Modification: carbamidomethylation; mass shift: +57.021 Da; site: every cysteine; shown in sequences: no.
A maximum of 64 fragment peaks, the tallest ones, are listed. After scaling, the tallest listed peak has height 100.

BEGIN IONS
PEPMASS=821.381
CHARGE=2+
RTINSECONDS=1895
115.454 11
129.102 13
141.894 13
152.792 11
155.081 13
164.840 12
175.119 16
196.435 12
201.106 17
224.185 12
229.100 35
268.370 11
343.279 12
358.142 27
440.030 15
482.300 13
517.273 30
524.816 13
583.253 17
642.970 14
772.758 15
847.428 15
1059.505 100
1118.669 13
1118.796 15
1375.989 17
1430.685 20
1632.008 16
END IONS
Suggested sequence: GPAPMEPDTTQPGTSR
P(correct): 90%
Competing matches: none in contention
PTMs: none
Molecular formula: C67H108N20O26S
Calculated monoisotopic mass: 1640.7464 Da
Cleavages seen: 5 of 15
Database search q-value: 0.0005
Source protein: MORC family CW-type zinc finger 2 (MORC2, A0A671YGZ6)
Species: Sparus aurata
Identified fragments:
- 175.119: y1
- 517.273: y5
- 847.428: y8
- 1059.505: y10
- 155.081: b2
- 583.253: b6
- 358.142: int. PME

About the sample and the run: Sample from Sparus aurata. The sample: material: skin mucus; treatment: hypoxia. The proteins had been digested by trypsin. Instrument used: Q Exactive.